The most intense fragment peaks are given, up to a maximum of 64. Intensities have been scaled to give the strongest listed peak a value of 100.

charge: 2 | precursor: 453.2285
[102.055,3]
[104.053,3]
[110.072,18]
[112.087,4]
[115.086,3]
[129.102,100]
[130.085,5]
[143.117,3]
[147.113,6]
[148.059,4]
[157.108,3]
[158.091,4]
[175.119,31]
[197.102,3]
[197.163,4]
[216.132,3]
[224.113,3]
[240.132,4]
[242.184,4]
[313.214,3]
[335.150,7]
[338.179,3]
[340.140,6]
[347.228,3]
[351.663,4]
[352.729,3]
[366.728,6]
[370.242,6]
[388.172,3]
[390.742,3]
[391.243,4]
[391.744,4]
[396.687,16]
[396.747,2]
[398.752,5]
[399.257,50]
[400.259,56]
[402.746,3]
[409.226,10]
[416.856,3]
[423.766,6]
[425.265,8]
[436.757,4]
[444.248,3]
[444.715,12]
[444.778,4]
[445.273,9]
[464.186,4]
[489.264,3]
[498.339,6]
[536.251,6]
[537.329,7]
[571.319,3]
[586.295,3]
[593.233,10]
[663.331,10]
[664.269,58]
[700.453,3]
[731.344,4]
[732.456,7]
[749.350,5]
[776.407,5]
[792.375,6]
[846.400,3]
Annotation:
y1 +R	175.119
y2 +C[Carbamidomethyl]	335.150
y3 +E	464.186
y4 +E	593.233
y5 +A	664.269
y6 +K	792.375
y6 2+	396.687
b2 +LK	242.184
b5 +AEE	571.319
b6 +C[Carbamidomethyl]	731.344
y1-H2O	157.108
y1-NH3	158.091
y6-NH3 2+	388.172
prec-NH3 2+	444.715
immonium E	102.055
immonium R-NH3	112.087
Top hit: LKAEEC[Carbamidomethyl]R
Match probability: 99%
Competing matches: -
Molecular formula: C36H64N12O13S | Bond coverage: 6 of 6 | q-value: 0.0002 | Measured neutral mass: 904.442 Da | Order taken from the database: none

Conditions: Sample: Mus musculus. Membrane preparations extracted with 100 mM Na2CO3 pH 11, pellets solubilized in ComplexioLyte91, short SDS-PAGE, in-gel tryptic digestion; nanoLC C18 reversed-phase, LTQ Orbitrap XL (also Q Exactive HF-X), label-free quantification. Conditions of this sample: genotype: wild type; material: bladder; extract: integral membrane fraction (carbonate-extracted); time: adult. Protease for the digest: trypsin.